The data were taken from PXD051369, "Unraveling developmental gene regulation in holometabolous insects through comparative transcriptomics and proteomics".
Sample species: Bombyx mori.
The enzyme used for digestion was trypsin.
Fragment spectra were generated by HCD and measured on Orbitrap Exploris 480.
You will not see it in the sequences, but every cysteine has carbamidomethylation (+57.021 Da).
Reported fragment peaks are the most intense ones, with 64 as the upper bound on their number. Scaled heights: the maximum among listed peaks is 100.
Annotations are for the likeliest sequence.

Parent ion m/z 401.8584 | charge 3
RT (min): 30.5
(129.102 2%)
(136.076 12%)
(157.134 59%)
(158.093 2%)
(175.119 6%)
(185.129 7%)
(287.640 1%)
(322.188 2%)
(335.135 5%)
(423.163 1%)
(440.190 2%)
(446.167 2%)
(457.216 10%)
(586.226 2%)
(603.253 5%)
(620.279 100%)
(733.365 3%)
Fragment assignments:
  175.119 y1 +R
  423.163 b7^2+
  158.093 y1-NH3
Proposed peptide: M(ox)VECATHLAR
Assignment confidence: tentative